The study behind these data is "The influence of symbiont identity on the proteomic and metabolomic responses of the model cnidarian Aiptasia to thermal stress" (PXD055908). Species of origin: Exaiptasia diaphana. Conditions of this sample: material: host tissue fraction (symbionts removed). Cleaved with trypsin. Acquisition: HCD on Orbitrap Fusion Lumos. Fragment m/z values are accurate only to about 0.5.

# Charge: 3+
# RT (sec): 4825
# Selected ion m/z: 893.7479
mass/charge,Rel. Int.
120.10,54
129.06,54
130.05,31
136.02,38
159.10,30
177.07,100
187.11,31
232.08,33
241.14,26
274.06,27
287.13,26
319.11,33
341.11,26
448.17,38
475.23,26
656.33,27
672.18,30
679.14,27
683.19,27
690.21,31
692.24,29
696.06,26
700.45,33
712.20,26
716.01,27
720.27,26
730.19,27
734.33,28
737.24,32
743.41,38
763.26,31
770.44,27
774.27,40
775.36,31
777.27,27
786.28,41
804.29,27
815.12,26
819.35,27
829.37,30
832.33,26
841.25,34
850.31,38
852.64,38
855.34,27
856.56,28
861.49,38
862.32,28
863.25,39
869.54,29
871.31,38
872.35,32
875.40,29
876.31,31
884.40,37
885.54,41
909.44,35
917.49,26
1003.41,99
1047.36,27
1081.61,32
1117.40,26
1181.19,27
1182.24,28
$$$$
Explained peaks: y7 (917.49) | y14^2 (852.64) | y16^2 +GG (909.44) | y18^3 +TQ (683.19) | y21^2 +EAN (1181.19) | b2 +(cam)-FN (319.11) | b3 +E (448.17) | b6 +ANT (734.33) | b13^2 (696.06) | y1-H2O (129.06) | y6-H2O (770.44) | a1 (177.07) | immonium F (120.10)
Proposed peptide: (cam)-FNEANTQGGDSVLDKEEFAEFFK (toss-up)
Neutral mass: 2678.222 Da